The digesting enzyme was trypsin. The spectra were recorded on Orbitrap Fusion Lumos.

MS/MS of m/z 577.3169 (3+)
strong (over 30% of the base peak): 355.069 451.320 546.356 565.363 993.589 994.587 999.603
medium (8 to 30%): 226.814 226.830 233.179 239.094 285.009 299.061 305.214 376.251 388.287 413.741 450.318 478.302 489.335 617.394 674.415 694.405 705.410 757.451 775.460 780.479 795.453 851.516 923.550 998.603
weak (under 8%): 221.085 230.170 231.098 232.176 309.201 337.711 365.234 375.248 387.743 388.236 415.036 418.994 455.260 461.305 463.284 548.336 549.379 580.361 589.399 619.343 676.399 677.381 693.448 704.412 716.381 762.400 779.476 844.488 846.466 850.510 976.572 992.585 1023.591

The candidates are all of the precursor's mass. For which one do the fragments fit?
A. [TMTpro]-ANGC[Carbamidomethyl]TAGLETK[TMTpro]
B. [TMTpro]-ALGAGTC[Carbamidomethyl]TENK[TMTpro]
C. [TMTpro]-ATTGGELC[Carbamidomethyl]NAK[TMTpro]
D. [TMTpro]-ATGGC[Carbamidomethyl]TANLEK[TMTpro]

B

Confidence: 0.99
Identified fragments:
intact tag	305.214
b_1	376.251
y_1	451.320
b_2	489.335
b_3	546.356
y_2-NH3	548.336
y_2	565.363
a_4	589.399
b_4	617.394
b_5	674.415
y_3-H2O	676.399
y_3-NH3	677.381
y_3	694.405
b_6-H2O	757.451
b_6	775.460
y_4	795.453